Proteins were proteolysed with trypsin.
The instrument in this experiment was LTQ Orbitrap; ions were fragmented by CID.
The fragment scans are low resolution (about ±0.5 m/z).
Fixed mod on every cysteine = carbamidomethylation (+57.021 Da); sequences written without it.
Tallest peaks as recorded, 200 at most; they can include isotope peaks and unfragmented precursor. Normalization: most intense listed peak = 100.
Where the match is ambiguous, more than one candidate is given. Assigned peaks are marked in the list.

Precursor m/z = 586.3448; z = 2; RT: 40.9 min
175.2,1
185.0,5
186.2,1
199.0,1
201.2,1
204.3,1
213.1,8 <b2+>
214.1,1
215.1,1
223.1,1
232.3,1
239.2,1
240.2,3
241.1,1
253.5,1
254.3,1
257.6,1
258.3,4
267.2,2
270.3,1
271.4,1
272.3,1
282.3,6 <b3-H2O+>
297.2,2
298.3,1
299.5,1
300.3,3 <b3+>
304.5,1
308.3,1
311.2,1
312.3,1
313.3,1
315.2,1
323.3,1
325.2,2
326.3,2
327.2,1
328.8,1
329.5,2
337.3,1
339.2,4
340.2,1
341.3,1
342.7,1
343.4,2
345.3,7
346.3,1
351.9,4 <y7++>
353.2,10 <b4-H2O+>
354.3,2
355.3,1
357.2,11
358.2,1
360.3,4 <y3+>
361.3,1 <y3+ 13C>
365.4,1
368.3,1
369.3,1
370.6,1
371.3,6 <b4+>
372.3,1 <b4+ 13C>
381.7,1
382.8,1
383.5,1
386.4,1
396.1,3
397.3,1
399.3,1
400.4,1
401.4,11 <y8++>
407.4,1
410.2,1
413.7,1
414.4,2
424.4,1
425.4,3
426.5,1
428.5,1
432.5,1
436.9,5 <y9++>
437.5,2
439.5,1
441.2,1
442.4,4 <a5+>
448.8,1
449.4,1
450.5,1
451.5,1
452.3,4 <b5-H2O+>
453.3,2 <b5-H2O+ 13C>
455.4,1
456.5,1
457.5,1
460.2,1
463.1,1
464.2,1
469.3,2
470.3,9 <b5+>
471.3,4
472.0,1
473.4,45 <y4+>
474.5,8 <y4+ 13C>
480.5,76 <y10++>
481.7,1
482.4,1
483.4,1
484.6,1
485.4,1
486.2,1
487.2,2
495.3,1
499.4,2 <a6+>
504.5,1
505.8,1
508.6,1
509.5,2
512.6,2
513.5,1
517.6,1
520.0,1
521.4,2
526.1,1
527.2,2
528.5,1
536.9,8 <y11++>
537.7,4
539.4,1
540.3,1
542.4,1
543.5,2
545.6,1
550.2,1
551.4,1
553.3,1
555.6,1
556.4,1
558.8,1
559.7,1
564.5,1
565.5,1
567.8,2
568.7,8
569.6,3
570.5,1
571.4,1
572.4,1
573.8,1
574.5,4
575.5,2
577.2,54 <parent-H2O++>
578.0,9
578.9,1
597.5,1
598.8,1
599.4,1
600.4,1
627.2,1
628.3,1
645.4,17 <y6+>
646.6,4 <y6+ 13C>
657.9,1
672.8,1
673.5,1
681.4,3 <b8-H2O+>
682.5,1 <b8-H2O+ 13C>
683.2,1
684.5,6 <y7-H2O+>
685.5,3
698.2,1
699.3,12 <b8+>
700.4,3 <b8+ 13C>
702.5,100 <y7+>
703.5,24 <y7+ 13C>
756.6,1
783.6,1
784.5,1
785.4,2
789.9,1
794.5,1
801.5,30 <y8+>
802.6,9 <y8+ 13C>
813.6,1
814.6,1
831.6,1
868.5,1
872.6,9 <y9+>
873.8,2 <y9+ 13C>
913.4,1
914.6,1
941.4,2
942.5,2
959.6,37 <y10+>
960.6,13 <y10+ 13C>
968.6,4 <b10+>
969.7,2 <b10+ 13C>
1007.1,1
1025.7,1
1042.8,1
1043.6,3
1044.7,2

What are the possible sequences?
VISAVGGDIRGK
Est. probability: 99%

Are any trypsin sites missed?
1, on the C-terminal side of R10.

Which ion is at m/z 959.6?
The signal at m/z 959.6 corresponds to y10+, namely the last 10 residues (SAVGGDIRGK), charge 1+.

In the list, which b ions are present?
b2, b3, b4, b5, b8 and b10.